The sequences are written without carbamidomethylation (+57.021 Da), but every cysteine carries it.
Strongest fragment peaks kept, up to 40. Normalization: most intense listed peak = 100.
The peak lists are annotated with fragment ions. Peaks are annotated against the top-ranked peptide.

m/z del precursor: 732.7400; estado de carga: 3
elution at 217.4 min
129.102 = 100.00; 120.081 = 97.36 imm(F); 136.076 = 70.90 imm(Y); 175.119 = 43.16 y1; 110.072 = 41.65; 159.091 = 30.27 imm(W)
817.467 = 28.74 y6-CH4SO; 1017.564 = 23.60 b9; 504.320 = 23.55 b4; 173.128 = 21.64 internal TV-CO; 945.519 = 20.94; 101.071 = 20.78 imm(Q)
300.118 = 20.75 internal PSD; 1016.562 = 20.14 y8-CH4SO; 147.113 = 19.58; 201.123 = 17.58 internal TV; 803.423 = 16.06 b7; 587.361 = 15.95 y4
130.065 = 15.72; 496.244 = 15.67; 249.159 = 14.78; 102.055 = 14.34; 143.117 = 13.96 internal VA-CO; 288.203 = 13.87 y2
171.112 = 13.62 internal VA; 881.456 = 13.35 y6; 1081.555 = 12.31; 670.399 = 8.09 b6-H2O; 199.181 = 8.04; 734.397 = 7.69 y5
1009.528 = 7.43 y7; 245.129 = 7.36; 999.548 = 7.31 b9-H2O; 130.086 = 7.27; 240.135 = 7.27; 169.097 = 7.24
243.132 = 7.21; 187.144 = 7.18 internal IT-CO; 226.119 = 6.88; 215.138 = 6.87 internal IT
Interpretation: KYLVPSDITVAQFM(ox)WIIR
Conf.: very likely, 90%
Not ruled out: none close
Chemical formula: C104H162N24O26S
Calculated monoisotopic mass: 2195.1813 Da
Precursor error: +7.7 ppm
Share of listed intensity explained: 64%
Protein: Gamma-aminobutyric acid receptor-associated protein-like 2 (GABARAPL2, P60520)
Protein positions: 48-65
Residues the ladder does not order: K1-V4, P5-D7, I8-T9, V10-A11, W15-I16

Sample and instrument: The sample comes from Homo sapiens. Conditions of this sample: material: primary fibroblasts; treatment: interleukin 1-beta; extract: cytoplasmic fraction; method: Q Exactive, data-dependent, label-free. The proteins underwent trypsin digestion. Fragmentation was done with HCD.